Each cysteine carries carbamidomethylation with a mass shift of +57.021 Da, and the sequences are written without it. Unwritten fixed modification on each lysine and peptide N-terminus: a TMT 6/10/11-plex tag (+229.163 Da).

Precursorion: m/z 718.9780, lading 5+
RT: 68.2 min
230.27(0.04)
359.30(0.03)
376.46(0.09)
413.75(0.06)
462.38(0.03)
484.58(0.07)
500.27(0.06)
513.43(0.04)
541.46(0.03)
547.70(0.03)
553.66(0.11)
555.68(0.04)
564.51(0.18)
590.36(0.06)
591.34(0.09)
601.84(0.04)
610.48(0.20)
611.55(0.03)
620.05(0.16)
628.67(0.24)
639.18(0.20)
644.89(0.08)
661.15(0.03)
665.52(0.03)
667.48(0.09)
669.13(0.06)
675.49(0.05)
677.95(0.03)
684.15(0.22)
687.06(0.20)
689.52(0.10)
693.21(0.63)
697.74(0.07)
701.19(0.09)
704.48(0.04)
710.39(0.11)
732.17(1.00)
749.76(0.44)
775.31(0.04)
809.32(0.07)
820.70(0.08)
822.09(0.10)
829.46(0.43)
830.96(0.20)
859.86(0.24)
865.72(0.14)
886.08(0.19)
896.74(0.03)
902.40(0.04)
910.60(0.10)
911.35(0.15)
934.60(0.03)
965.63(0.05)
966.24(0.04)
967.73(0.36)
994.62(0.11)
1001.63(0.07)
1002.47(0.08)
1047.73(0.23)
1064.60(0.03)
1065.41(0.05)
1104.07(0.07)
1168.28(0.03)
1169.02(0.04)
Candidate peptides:
1. ECAVTEKGEPTCLCIEQCKPHK [near certain, 99%]
Mods: only the fixed ones; Matched intensity: 63%; Source protein: Follistatin-related protein 1 (FSTL1, Q12841); Location: 41-62; Protein's organism: Homo sapiens
Annotation: 376.46: y(1) | 484.58: y(4)++ | 513.43: y(2) | 564.51: y(5)++ | 590.36: b(3) | 610.48: y(3) | 611.55: y(3) iso1 | 628.67: y(6)++ | 639.18: b(7)++ | 667.48: b(8)++ | 689.52: b(4) | 693.21: y(7)++ | 732.17: b(9)++ | 749.76: y(8)++ | 822.09: b(11)-H2O++ | 829.46: y(9)++ | 830.96: b(11)++ | 911.35: b(12)++ | 966.24: y(11)++ | 967.73: y(4) | 994.62: b(19)+++ | 1047.73: b(14)++ | 1065.41: y(13)++ | 1104.07: b(15)++

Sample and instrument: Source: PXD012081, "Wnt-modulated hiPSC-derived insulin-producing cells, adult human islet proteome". Sample from Homo sapiens. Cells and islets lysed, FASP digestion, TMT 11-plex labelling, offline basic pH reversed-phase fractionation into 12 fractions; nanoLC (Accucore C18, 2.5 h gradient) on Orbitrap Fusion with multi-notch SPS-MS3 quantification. Recorded for this sample: run type: fraction series; material: hiPSC-derived pancreatic endocrine cells and adult pancreatic islets (mixed in TMT pool); extract: basic pH reversed-phase peptide fraction. The peptides come from proteins digested with trypsin. These are CID spectra acquired on Orbitrap Fusion. The fragment scans are low resolution (about ±0.5 m/z).